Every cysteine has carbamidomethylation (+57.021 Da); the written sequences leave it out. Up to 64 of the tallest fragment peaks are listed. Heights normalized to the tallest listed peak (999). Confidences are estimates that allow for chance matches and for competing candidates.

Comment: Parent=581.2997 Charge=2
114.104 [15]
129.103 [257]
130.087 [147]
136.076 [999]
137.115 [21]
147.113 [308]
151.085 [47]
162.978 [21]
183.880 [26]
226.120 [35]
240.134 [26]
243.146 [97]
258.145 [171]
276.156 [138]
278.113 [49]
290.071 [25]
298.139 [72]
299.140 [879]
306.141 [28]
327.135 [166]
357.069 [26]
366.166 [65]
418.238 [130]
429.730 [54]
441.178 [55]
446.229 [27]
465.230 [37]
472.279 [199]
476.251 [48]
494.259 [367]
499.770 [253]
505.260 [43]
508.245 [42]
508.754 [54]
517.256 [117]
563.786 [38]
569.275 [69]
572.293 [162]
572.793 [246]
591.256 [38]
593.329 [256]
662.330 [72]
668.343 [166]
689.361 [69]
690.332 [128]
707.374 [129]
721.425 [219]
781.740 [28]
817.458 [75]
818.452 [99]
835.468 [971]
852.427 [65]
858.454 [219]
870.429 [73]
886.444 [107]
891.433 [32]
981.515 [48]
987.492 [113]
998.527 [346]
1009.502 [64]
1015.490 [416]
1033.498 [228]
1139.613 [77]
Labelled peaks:
m/z 147.11: y1 +K
m/z 298.14: y2 +E[Cation:Na]
m/z 494.26: y4 +PV
m/z 593.33: y5 +V
m/z 721.43: y6 +K
m/z 835.47: y7 +N
m/z 418.24: y7++
m/z 998.53: y8 +Y
m/z 499.77: y8++
m/z 327.14: b2 +YY
m/z 441.18: b3 +N
m/z 569.28: b4 +K
m/z 668.34: b5 +V
m/z 1015.49: b8 +PVE[Cation:Na]
m/z 508.25: b8++
m/z 129.10: y1-H2O
m/z 130.09: y1-NH3
m/z 476.25: y4-H2O
m/z 817.46: y7-H2O
m/z 981.52: y8-NH3
m/z 299.14: a2
m/z 987.49: a8
m/z 572.29: prec-H2O++
m/z 572.79: prec-NH3++
m/z 243.15: internal-NK
m/z 278.11: internal-YN
m/z 136.08: imm(Y)
Ranked matches:
1. YYNKVPVEK + a sodium ion in place of a proton (+21.982 Da) (site open), probability 0.90
Precursor neutral mass: 1160.585 Da

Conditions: Taxon: Homo sapiens. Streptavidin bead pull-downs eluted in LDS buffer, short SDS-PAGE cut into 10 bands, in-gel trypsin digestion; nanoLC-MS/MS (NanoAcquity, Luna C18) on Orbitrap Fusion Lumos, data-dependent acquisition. Experimental condition: strain: HepG2; material: cell lysate; extract: biotinylated RNA probe streptavidin pull-down; fraction: gel band 03. For digestion, trypsin was used. MS instrument: Orbitrap Fusion Lumos.